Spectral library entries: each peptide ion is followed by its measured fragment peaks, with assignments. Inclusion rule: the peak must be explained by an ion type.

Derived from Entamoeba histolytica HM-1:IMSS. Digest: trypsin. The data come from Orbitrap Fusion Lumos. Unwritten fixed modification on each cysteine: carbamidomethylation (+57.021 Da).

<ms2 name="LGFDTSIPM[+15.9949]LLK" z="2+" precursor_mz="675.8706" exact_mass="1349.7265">
<mz_values>143.118 147.113 171.113 260.197 280.166 298.177 320.124 358.180 364.150 373.281 433.207 471.265 553.371 603.278 617.369 666.456 730.452 753.485 817.488 854.536 918.532 969.566 1015.551 1033.557 1173.654 1237.652</mz_values>
<intensity_values>212 283 400 88 102 62 124 199 57 65 115 146 529 74 999 57 167 136 269 161 267 154 56 313 107 135</intensity_values>
<annotation>"a2" "y1" "b2" "y2" "internal-SIP-H2O" "internal-SIP" "internal-GFD" "internal-IPM[+15.9949]" "internal-FDT" "y3" "b4" "internal-IPM[+15.9949]L" "y5-CH4SO" "b6-H2O" "y5" "y6-CH4SO" "y6" "y7-CH4SO" "y7" "y8-CH4SO" "y8" "y9-CH4SO" "y9-H2O" "y9" "y11-CH4SO" "y11"</annotation>
</ms2>
ID confidence: 0.99

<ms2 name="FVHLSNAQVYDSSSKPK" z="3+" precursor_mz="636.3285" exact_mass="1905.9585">
<mz_values>198.123 200.103 216.134 219.149 223.155 226.155 244.165 251.102 251.150 279.097 303.165 366.130 372.260 376.198 376.690 384.203 385.204 440.720 449.232 452.225 456.228 459.292 497.287 546.324 584.319 633.357 680.351 698.362 730.375 741.406 748.382 769.399 830.919 869.461 880.433 893.436 897.456 911.446 979.499 996.525 1010.513</mz_values>
<intensity_values>53 91 260 137 53 70 303 70 101 142 73 47 87 48 141 337 383 88 160 46 141 64 146 160 107 559 116 280 60 49 792 510 73 59 85 99 760 999 80 229 376</intensity_values>
<annotation>"internal-SK-H2O" "internal-AQ" "internal-SK" "a2" "internal-HL-CO" "y2-H2O" "y2" "internal-YD-CO" "internal-HL" "internal-YD" "internal-SSK" "internal-YDS" "y3" "b7-H2O++" "b7-NH3++" "b3" "b7++" "b8-NH3++" "b8++" "internal-HLSN" "y8++" "y4" "b4" "y5" "b5" "y6" "b6-H2O" "b6" "y7-H2O" "a7" "y7" "b7" "y15++" "a8" "b8-NH3" "y8-H2O" "b8" "y8" "b9-NH3" "b9" "y9"</annotation>
</ms2>
ID confidence: 0.99

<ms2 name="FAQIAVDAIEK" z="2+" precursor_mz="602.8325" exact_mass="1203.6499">
<mz_values>129.102 130.086 147.113 191.118 200.103 214.155 219.113 242.150 258.144 276.155 286.139 313.186 347.171 357.177 389.240 399.224 460.279 484.774 575.302 674.371 745.408 858.492 969.524 986.550 1057.585</mz_values>
<intensity_values>324 134 287 483 196 183 435 89 142 206 168 87 479 256 126 75 215 335 387 291 999 644 211 162 99</intensity_values>
<annotation>"y1-H2O" "y1-NH3" "y1" "a2" "internal-AQ" "internal-QI-CO" "b2" "internal-QI" "y2-H2O" "y2" "internal-AVD" "internal-AQI" "b3" "internal-AVDA" "y3" "internal-IAVD" "y4" "y9-H2O++" "y5" "y6" "y7" "y8" "y9-NH3" "y9" "y10"</annotation>
</ms2>
ID confidence: 0.99

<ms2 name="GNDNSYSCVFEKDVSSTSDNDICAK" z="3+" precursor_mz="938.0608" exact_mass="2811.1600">
<mz_values>202.082 203.066 218.150 230.078 240.134 258.143 269.087 270.073 287.099 347.138 378.181 384.115 405.216 432.134 471.150 488.175 491.265 520.242 606.293 720.333 770.349 835.361 908.409 908.916 922.395 1023.443 1037.956 1081.478 1110.474 1163.005 1163.507 1197.508 1263.536 1296.574 1411.605 1539.697 1815.810</mz_values>
<intensity_values>74 67 130 161 109 72 65 91 233 103 688 65 75 84 131 105 233 155 109 315 132 323 87 126 528 335 115 294 466 195 309 999 95 186 322 165 85</intensity_values>
<annotation>"internal-NS" "internal-SD" "y2" "internal-ND" "internal-EK-H2O" "internal-EK" "b3-H2O" "b3-NH3" "b3" "internal-SCV" "y3" "b4-NH3" "internal-FEK" "internal-SDND" "b5-NH3" "b5" "y4" "internal-FEKD" "y5" "y6" "y14++" "y7" "y16++" "y16++ iso1" "y8" "y9" "y18++" "y19++" "y10" "y20++" "y20++ iso1" "y11" "y22++" "y12" "y13" "y14" "y16"</annotation>
</ms2>
ID confidence: 0.99

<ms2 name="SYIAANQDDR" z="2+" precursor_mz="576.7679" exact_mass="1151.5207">
<mz_values>136.076 157.134 175.119 185.128 223.108 243.109 249.160 251.103 256.166 277.155 290.146 358.136 364.187 405.172 435.225 451.720 533.234 630.248 647.275 701.285 718.311 772.319 789.348 885.409 902.431</mz_values>
<intensity_values>100 63 165 79 886 17 26 516 16 16 145 15 107 39 31 16 50 36 188 28 525 43 999 22 443</intensity_values>
<annotation>"imm Y" "internal-IA-CO" "y1" "internal-IA" "a2" "internal-NQ" "internal-YI-CO" "b2" "internal-IAA" "internal-YI" "y2" "internal-NQD" "b3" "y3" "b4" "y8++" "y4" "y5-NH3" "y5" "y6-NH3" "y6" "y7-NH3" "y7" "y8-NH3" "y8"</annotation>
</ms2>
ID confidence: 0.99